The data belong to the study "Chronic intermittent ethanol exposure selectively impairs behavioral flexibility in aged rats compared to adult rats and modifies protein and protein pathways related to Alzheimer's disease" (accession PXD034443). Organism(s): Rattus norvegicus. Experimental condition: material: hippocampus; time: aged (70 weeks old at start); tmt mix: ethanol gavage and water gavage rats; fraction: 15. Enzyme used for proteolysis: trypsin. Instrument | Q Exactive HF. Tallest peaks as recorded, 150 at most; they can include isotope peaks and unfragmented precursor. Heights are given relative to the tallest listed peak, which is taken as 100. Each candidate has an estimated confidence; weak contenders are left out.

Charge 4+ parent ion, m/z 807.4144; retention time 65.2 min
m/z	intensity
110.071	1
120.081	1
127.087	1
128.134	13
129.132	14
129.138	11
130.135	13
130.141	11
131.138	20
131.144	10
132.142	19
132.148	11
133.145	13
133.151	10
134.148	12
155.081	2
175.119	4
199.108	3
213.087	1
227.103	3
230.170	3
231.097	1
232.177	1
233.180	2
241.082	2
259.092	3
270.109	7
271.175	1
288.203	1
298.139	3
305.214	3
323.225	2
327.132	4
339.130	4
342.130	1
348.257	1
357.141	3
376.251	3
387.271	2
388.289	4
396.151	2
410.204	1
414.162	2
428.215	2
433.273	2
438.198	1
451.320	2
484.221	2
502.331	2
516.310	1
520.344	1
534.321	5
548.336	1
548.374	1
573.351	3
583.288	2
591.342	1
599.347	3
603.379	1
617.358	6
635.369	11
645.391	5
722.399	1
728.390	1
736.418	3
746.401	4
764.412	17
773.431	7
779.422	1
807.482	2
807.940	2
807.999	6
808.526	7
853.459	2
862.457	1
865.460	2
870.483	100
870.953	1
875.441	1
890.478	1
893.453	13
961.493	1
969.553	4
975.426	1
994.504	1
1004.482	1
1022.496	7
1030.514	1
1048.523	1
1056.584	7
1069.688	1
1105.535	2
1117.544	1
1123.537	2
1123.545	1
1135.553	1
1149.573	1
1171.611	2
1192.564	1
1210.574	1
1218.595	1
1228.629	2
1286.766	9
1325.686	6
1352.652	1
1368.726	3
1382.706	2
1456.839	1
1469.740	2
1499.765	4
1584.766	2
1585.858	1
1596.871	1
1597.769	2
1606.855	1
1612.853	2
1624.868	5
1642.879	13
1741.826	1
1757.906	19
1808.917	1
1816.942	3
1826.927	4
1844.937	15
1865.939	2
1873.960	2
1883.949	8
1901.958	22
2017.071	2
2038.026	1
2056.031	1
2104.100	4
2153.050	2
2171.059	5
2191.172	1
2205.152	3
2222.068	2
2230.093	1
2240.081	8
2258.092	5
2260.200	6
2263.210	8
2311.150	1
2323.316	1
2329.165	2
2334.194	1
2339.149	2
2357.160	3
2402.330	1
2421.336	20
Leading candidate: [TMTpro]-AGTTEEETSK[TMTpro]DSGPGDSVPEAWVIR
Certainty: very high, 99%
Calculated mass: 3225.6287 Da | Matched intensity: 80% | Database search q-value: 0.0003 | Precursor neutral mass: 3225.628 Da | Order not fixed by the main ion series: E20-A21
Assigned peaks:
y7+: 870.483
b13+: 1901.958
tag reporter: 131.138
b11+: 1757.906
tag reporter: 132.142
b5+: 764.412
b12+: 1844.937
tag reporter: 129.132
b10+: 1642.879
tag reporter: 133.145
b6+: 893.453
tag reporter: 130.135
tag reporter: 128.134
tag reporter: 134.148
tag reporter: 132.148
tag reporter: 130.141
tag reporter: 129.138
b4+: 635.369
tag reporter: 131.144
tag reporter: 133.151
b17-H2O+: 2240.081
b13-H2O+: 1883.949
b7+: 1022.496
y9+: 1056.584
y6+: 773.431
internal PGD: 270.109
y12+: 1325.686
b4-H2O+: 617.358
b3+: 534.321
b16+: 2171.059
b17+: 2258.092
b10-H2O+: 1624.868
b5-H2O+: 746.401
y1+: 175.119
y8+: 969.553
b12-H2O+: 1826.927
internal GPGD: 327.132
y17+: 2104.100
intact tag: 305.214
internal PE: 227.103
y4+: 573.351
a5+: 736.418
a12+: 1816.942
internal EE: 259.092
b1+: 376.251
internal PEA: 298.139
b18+: 2357.160
internal PE-CO: 199.108
internal DSGP: 357.141
y18+: 2205.152
y11+: 1228.629
y10+: 1171.611
y16+: 2017.071
b8-H2O+: 1105.535
internal PEAWV: 583.288
y13+: 1382.706
a13+: 1873.960
a18+: 2329.165
internal PEAW: 484.221
a6+: 865.460
y7-NH3+: 853.459
b18-H2O+: 2339.149
y14+: 1469.740
internal SK[TMTpro]-H2O: 502.331
internal EE-H2O: 241.082
y15+: 1584.766
internal GP: 155.081
b16-H2O+: 2153.050
b2+: 433.273
y3+: 387.271
a17+: 2230.093
internal K[TMTpro]D: 548.336
b15+: 2056.031
b8+: 1123.545
internal TE-H2O: 213.087
internal TE: 231.097
y2+: 288.203
b3-H2O+: 516.310
b9-H2O+: 1192.564
b15-H2O+: 2038.026
y19+: 2334.194
b6-H2O+: 875.441
a7+: 994.504
a1+: 348.257
internal GP-CO: 127.087
internal SK[TMTpro]: 520.344
b7-H2O+: 1004.482
b9+: 1210.574
b19-H2O++: 1218.595
internal SK[TMTpro]DS: 722.399
y2-NH3+: 271.175